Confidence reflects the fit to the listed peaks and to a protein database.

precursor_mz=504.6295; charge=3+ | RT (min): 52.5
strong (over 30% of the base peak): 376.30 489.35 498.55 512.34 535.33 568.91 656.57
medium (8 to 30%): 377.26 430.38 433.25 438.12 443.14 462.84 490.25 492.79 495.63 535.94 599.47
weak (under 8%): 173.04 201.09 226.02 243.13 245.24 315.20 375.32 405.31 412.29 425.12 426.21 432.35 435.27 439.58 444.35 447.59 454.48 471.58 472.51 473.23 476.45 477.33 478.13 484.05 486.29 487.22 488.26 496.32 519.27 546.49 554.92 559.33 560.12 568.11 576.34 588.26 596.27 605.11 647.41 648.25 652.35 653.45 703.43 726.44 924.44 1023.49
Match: AENQPIRDVLK(tmt)
Confidence: 0.99
Chemical formula: C63[13C]4H115N18[15N]O20; Calculated monoisotopic mass: 1510.8670 Da; Precursor error: -0.2 ppm; Share of listed intensity explained: 72%; Bonds covered: 8 of 10; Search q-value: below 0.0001; Organism: Homo sapiens; Precursor neutral mass: 1510.867 Da
What each peak is: {"a2": 173.04, "b2": 201.09, "b3": 315.20, "y1": 376.30, "y1 isotope": 377.26, "b7^2": 405.31, "y5^2": 430.38, "y9^3": 438.12, "b4": 443.14, "b8^2": 462.84, "y2": 489.35, "y2 isotope": 490.25, "prec-18^3": 498.55, "b9^2": 512.34, "y7^2": 535.33, "b10^2": 568.91, "y8^2": 599.47, "b6": 653.45, "y9^2": 656.57, "y4": 703.43, "b8": 924.44, "b9": 1023.49}

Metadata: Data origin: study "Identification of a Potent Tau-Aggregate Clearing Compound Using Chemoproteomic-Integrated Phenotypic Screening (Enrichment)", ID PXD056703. The biological material was derived from Homo sapiens. Sample details: strain: SH-SY5Y; material: cell lysate; extract: streptavidin enrichment of probe-labelled proteins. The proteins were cleaved with trypsin. Fragmentation: CID; instrument: Orbitrap Fusion Lumos. Low-resolution MS/MS; allow 0.5 m/z on fragment masses.